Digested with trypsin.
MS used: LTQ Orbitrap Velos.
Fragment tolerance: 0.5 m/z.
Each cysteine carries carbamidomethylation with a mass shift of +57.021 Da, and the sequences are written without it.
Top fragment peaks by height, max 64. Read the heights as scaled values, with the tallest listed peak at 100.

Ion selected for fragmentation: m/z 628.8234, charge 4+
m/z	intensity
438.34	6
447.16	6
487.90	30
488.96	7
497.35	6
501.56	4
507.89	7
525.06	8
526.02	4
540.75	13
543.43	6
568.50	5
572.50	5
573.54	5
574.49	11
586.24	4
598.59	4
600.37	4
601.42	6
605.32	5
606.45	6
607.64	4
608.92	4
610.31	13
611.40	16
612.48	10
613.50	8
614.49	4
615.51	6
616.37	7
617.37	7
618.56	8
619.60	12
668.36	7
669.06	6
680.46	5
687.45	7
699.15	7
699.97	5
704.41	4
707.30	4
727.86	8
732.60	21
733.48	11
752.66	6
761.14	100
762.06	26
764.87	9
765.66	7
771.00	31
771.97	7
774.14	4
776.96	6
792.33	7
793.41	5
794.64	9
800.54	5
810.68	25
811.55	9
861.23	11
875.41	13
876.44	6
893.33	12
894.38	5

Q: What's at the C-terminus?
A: Lysine (K)

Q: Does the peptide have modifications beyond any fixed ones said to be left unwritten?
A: Modifications to report: none.

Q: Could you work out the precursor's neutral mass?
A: 2511.264 Da, found by subtracting 1.00728 from the m/z and multiplying the difference by 4.

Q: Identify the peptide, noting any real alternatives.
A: LAEGEEYTVGQSISVELFADVKK - very strong

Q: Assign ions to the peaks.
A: 732.60 -> y13(2+), 761.14 -> y14(2+) +G, 810.68 -> y15(2+) +V, 540.75 -> y15(3+), 861.23 -> y16(2+) +T, 574.49 -> y16(3+), 792.33 -> b7, 893.33 -> b8 +T, 771.00 -> y21-18(3+), 875.41 -> b8-18, 876.44 -> b8-18 M+1, 894.38 -> b8 M+1

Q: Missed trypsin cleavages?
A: The chain stayed uncut after K22, which makes 1.

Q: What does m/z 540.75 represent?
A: Peak m/z 540.75 -> y15(3+): the last 15 residues (VGQSISVELFADVKK), charge 3+.

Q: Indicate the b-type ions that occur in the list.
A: b7 and b8.